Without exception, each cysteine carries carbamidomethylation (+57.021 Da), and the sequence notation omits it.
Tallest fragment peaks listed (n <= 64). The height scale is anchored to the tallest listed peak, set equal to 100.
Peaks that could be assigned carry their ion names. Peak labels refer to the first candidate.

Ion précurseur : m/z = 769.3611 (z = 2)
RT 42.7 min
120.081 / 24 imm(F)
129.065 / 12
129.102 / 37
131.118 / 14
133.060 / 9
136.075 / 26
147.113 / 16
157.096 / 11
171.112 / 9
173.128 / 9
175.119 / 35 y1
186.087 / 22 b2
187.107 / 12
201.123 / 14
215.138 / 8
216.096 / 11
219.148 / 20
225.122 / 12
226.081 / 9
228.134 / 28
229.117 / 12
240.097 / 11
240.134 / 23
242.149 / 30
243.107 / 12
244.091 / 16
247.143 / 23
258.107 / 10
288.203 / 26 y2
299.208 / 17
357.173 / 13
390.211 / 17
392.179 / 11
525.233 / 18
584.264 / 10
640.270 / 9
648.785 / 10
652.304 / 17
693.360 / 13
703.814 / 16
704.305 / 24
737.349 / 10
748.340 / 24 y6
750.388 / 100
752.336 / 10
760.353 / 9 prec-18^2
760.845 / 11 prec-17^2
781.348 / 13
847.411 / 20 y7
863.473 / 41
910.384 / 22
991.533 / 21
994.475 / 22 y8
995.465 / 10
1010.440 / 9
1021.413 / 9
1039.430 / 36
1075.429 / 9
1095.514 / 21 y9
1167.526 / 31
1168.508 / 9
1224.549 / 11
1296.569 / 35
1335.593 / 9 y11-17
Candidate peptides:
1) GQQETFVNCADIR: 99%
PTMs: only the fixed ones
Precursor mass error: +5.6 ppm
Intensity explained: 19%
Source protein: Chitin-binding type-4 domain-containing protein (AWC38_SpisGene8108, A0A2B4SDS7)
Protein positions: 471-483
Order not fixed by the main ion series: G1-Q2, Q3-E4, N8-D11
Probable second peptide in the scan: VGAVDM[Oxidation]DDQQNQQLGGQYGIR (3+, m/z 770.03): b2 at 157.10, b3 at 228.13, y7 at 750.39, y8 at 863.47, y9 at 991.53, b10 at 1075.43

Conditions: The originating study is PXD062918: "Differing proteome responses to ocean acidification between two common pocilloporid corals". The biological source of the sample is Stylophora pistillata. Experimental condition: material: whole body tissue; treatment: seawater pCO2 ~480 ppm (control); time: 62 days; medium: seawater at 28 C; method: Q Exactive HF, label-free. Digestion: trypsin. MS2 fragmentation method: HCD.